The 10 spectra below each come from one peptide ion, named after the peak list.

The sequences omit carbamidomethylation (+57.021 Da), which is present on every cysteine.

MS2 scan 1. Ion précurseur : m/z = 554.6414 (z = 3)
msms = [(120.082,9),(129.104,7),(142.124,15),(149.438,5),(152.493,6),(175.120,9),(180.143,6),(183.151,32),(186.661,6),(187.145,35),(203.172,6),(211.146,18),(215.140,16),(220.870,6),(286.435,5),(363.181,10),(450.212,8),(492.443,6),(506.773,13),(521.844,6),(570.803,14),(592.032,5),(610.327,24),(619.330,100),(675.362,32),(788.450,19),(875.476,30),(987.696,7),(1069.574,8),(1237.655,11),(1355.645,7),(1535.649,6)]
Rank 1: ITPLPAGHSLGGTVWR (confidence 99%)
Explained intensity: 76%; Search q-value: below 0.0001
Ions assigned:
175.120 → y1
675.362 → y6
788.450 → y7
875.476 → y8
506.773 → y9^2
570.803 → y11^2
1237.655 → y12
619.330 → y12^2
215.140 → b2
610.327 → y12-H2O^2
187.145 → a2
183.151 → internal PL-CO
211.146 → internal PL
363.181 → internal PAGH
450.212 → internal PAGHS

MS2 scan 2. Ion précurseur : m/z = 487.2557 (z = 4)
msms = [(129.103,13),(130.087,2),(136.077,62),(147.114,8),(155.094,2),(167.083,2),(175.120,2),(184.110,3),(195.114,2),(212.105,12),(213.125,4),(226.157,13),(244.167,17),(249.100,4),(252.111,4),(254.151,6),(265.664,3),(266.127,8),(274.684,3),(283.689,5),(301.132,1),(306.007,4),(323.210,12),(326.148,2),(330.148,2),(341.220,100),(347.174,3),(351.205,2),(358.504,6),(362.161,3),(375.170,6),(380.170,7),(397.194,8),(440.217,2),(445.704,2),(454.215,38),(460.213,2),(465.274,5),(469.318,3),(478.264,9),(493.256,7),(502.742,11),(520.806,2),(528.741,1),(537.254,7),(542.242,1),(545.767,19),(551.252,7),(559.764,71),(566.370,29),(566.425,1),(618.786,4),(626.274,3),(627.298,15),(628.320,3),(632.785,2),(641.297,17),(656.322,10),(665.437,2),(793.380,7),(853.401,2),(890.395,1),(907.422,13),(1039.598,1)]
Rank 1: HQNLYHNPNYVPKPPK (confidence 99%)
Explained intensity: 82%; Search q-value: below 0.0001
Ions assigned:
147.114 → y1
244.167 → y2
341.220 → y3
469.318 → y4
566.370 → y5
283.689 → y5^2
665.437 → y6
1039.598 → y9
266.127 → b2
380.170 → b3
493.256 → b4
656.322 → b5
793.380 → b6
397.194 → b6^2
907.422 → b7
454.215 → b7^2
502.742 → b8^2
559.764 → b9^2
641.297 → b10^2
129.103 → y1-H2O
130.087 → y1-NH3
226.157 → y2-H2O
323.210 → y3-H2O
249.100 → b2-NH3
362.161 → b3-H2O
890.395 → b7-NH3
445.704 → b7-NH3^2
551.252 → b9-NH3^2
632.785 → b10-NH3^2
184.110 → internal NP-CO
195.114 → internal PP
212.105 → internal NP
252.111 → internal HN
301.132 → internal YH
326.148 → internal NPN
375.170 → internal PNY
136.077 → imm. Y

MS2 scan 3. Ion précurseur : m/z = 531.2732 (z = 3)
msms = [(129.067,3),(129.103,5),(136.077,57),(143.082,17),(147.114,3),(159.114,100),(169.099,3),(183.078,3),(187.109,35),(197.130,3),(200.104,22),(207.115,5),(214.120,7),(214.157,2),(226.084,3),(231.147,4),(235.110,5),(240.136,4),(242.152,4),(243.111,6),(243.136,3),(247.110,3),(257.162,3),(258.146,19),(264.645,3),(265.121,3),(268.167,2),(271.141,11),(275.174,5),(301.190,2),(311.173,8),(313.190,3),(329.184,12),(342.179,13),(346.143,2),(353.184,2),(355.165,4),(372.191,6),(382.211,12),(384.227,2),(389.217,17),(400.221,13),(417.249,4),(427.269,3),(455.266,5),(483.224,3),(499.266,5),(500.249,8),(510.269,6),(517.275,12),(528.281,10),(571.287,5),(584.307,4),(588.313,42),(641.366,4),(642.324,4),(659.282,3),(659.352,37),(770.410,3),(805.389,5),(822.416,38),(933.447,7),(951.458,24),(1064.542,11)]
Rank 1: SVAAAQIEYAAQNQK (confidence 99%)
Explained intensity: 92%; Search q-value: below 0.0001
Ions assigned:
147.114 → y1
275.174 → y2
389.217 → y3
517.275 → y4
588.313 → y5
659.352 → y6
822.416 → y7
951.458 → y8
1064.542 → y9
187.109 → b2
258.146 → b3
329.184 → b4
400.221 → b5
528.281 → b6
641.366 → b7
770.410 → b8
129.103 → y1-H2O
257.162 → y2-H2O
372.191 → y3-NH3
499.266 → y4-H2O
500.249 → y4-NH3
571.287 → y5-NH3
642.324 → y6-NH3
805.389 → y7-NH3
933.447 → y8-H2O
169.099 → b2-H2O
240.136 → b3-H2O
311.173 → b4-H2O
382.211 → b5-H2O
510.269 → b6-H2O
159.114 → a2
301.190 → a4
143.082 → internal AA
200.104 → internal AQ
207.115 → internal YA-CO
214.120 → internal AAA
214.157 → internal QI-CO
235.110 → internal YA
242.152 → internal QI
243.111 → internal QN
243.136 → internal IE
271.141 → internal AAQ
313.190 → internal AQI
342.179 → internal AAAQ
384.227 → internal AAQI
136.077 → imm. Y

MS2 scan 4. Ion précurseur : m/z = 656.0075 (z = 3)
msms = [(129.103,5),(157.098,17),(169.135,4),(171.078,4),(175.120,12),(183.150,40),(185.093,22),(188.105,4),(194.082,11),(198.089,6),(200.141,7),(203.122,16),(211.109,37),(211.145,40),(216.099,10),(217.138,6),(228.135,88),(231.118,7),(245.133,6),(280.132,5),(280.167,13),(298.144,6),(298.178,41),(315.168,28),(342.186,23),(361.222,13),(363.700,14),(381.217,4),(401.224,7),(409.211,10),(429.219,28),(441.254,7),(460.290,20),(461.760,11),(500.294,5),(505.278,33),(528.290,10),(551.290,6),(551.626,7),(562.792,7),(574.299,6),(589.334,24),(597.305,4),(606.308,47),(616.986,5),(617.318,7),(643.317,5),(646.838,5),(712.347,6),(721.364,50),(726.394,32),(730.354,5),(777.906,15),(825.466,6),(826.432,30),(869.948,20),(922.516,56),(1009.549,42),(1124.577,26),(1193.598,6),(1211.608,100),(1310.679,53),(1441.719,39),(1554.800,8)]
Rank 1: VQSPIMVSDSPVHEVSVR (confidence 99%)
Explained intensity: 93%; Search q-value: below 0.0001
Ions assigned:
175.120 → y1
361.222 → y3
460.290 → y4
589.334 → y5
726.394 → y6
363.700 → y6^2
825.466 → y7
922.516 → y8
461.760 → y8^2
1009.549 → y9
505.278 → y9^2
1124.577 → y10
562.792 → y10^2
1211.608 → y11
606.308 → y11^2
1310.679 → y12
1441.719 → y13
721.364 → y13^2
1554.800 → y14
777.906 → y14^2
826.432 → y15^2
551.290 → y15^3
869.948 → y16^2
228.135 → b2
315.168 → b3
1193.598 → y11-H2O
597.305 → y11-H2O^2
646.838 → y12-H2O^2
211.109 → b2-NH3
298.144 → b3-NH3
200.141 → a2
157.098 → internal SP-CO
183.150 → internal PI-CO
185.093 → internal SP
188.105 → internal QS-CO
198.089 → internal QS-H2O
203.122 → internal MV-CO
211.145 → internal PI
216.099 → internal QS
217.138 → internal IM-CO
231.118 → internal MV
245.133 → internal IM
280.167 → internal SPI-H2O
298.178 → internal SPI
342.186 → internal PIM
429.219 → internal SPIM
441.254 → internal PIMV
528.290 → internal PIMVS
643.317 → internal PIMVSD
551.626 → y15^3 isotope

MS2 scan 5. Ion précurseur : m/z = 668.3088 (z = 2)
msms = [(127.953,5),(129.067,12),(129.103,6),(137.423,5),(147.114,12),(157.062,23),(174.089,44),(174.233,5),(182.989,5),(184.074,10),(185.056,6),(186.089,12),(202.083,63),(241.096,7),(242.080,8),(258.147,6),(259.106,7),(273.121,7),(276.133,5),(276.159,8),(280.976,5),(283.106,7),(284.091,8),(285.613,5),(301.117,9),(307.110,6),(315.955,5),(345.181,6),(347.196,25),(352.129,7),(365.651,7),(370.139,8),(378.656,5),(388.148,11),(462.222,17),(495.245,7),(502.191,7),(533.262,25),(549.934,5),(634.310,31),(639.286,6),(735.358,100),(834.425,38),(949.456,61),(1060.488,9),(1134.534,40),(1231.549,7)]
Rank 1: NSGQDVTTADAEK (confidence 90%)
Explained intensity: 80%; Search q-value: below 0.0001
Ions assigned:
147.114 → y1
276.159 → y2
347.196 → y3
462.222 → y4
533.262 → y5
634.310 → y6
735.358 → y7
834.425 → y8
949.456 → y9
1134.534 → y11
202.083 → b2
259.106 → b3
502.191 → b5
129.103 → y1-H2O
258.147 → y2-H2O
1060.488 → y10-NH3
184.074 → b2-H2O
185.056 → b2-NH3
241.096 → b3-H2O
242.080 → b3-NH3
370.139 → b4-NH3
174.089 → a2
186.089 → internal GQ
273.121 → internal SGQ
301.117 → internal GQD
388.148 → internal SGQD

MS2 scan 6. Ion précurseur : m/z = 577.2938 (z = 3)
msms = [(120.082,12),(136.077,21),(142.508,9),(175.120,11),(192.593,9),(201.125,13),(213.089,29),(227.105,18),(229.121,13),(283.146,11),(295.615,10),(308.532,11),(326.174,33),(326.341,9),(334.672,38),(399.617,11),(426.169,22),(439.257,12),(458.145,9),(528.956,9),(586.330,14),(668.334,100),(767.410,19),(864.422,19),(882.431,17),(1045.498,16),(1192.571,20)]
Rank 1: VPDILFYDVPQHMR (confidence 90%)
Explained intensity: 79%; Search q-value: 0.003
Ions assigned:
175.120 → y1
668.334 → y5
334.672 → y5^2
767.410 → y6
882.431 → y7
1045.498 → y8
1192.571 → y9
864.422 → y7-H2O
201.125 → internal DI-CO
213.089 → internal PD
229.121 → internal DI
326.174 → internal PDI
426.169 → internal FYD
439.257 → internal PDIL
586.330 → internal PDILF
120.082 → imm. F
136.077 → imm. Y

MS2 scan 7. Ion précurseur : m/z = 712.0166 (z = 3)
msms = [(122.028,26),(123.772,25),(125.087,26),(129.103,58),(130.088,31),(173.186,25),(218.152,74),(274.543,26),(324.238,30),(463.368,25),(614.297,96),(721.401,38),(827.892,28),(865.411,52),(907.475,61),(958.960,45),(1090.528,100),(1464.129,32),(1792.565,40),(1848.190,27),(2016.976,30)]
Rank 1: YSDRTELPAGHWLQFDAK (confidence 90%)
Explained intensity: 62%; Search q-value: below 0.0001
Ions assigned:
218.152 → y2
721.401 → y6
907.475 → y7
865.411 → b7
1090.528 → b10
614.297 → b11^2
958.960 → b16^2
129.103 → y1-H2O
130.088 → y1-NH3

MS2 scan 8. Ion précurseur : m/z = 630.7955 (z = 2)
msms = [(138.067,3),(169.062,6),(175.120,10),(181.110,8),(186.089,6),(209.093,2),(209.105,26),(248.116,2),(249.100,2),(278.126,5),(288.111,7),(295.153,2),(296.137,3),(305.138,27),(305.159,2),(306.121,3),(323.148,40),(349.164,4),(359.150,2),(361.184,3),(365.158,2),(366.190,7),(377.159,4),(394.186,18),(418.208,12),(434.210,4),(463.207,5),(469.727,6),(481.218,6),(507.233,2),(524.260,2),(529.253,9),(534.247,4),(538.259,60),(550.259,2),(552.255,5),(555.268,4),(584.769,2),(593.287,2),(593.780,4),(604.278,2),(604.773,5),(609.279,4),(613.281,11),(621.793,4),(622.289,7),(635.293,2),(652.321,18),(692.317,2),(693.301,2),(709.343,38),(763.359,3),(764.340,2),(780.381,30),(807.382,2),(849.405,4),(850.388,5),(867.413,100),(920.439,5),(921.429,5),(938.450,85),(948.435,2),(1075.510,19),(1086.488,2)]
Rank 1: GQHASAGPHGGER (confidence 99%)
Explained intensity: 87%; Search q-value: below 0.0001
Ions assigned:
175.120 → y1
361.184 → y3
418.208 → y4
555.268 → y5
652.321 → y6
709.343 → y7
780.381 → y8
867.413 → y9
434.210 → y9^2
938.450 → y10
469.727 → y10^2
1075.510 → y11
538.259 → y11^2
186.089 → b2
323.148 → b3
394.186 → b4
481.218 → b5
552.255 → b6
609.279 → b7
1086.488 → b12
635.293 → y6-NH3
692.317 → y7-NH3
763.359 → y8-NH3
849.405 → y9-H2O
850.388 → y9-NH3
920.439 → y10-H2O
921.429 → y10-NH3
529.253 → y11-H2O^2
593.287 → y12-H2O^2
593.780 → y12-NH3^2
169.062 → b2-NH3
306.121 → b3-NH3
377.159 → b4-NH3
463.207 → b5-H2O
534.247 → b6-H2O
296.137 → b7-H2O^2
295.153 → a3
366.190 → a4
524.260 → a6
621.793 → parent-H2O^2
622.289 → parent-NH3^2
181.110 → internal HA-CO
209.105 → internal HA
349.164 → internal GPHG

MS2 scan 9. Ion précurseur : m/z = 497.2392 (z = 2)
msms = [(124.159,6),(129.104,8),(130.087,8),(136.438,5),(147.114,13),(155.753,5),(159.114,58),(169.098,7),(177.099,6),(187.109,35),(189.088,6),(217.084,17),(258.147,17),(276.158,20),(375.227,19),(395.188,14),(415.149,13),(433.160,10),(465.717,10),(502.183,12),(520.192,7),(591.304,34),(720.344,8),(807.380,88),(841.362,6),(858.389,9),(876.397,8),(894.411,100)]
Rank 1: VSSESEVEK (confidence 99%)
Explained intensity: 85%; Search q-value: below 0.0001
Ions assigned:
147.114 → y1
276.158 → y2
375.227 → y3
591.304 → y5
720.344 → y6
807.380 → y7
894.411 → y8
187.109 → b2
129.104 → y1-H2O
130.087 → y1-NH3
258.147 → y2-H2O
395.188 → y7-H2O^2
876.397 → y8-H2O
169.098 → b2-H2O
159.114 → a2
189.088 → internal SE-CO
217.084 → internal SE
433.160 → internal SESE

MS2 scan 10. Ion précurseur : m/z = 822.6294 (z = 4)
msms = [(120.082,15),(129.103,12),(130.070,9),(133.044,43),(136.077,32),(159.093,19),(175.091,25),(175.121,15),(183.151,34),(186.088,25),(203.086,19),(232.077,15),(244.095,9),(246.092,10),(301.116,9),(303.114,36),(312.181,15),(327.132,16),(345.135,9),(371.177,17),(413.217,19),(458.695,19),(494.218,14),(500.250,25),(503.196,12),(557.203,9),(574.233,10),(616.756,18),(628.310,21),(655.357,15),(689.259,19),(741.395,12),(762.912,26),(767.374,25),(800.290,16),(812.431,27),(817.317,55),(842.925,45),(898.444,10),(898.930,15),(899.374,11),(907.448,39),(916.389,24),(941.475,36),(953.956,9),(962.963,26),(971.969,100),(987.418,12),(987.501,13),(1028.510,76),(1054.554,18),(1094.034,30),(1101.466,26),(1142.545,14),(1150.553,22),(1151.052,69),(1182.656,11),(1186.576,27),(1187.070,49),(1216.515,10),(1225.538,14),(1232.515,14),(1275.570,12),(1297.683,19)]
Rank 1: MAGENADQVANMIEECGGIDKIEALQSHEK (confidence 99%)
Explained intensity: 73%; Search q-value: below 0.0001
Ions assigned:
413.217 → y3
500.250 → y4
628.310 → y5
741.395 → y6
812.431 → y7
941.475 → y8
1054.554 → y9
1182.656 → y10
1297.683 → y11
762.912 → y14^2
842.925 → y15^2
907.448 → y16^2
971.969 → y17^2
1028.510 → y18^2
1094.034 → y19^2
1151.052 → y20^2
1186.576 → y21^2
203.086 → b2
503.196 → b5
574.233 → b6
689.259 → b7
817.317 → b8
916.389 → b9
987.418 → b10
1101.466 → b11
1232.515 → b12
129.103 → y1-H2O
130.070 → y2-NH3^2
898.444 → y16-H2O^2
898.930 → y16-NH3^2
962.963 → y17-H2O^2
1142.545 → y20-NH3^2
557.203 → b6-NH3
800.290 → b8-NH3
175.091 → a2
186.088 → internal NA
244.095 → internal EN
246.092 → internal NM
301.116 → internal GEN
133.044 → imm. C(cam)
1187.070 → y21^2 isotope

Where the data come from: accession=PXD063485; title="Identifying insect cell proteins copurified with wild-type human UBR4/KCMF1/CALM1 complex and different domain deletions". The sample derives from Trichoplusia ni. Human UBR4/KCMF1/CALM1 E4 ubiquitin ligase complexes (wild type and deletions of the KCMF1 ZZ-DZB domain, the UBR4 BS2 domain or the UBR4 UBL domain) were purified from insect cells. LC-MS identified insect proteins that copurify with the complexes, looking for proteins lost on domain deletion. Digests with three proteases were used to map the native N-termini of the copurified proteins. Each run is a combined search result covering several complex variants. Experimental condition: strain: High Five cells; material: purified recombinant human UBR4/KCMF1/CALM1 complex with copurified insect proteins; extract: HisTrap affinity and size-exclusion purification. Digested with trypsin. MS2 spectra: HCD, acquired on Orbitrap Exploris 480.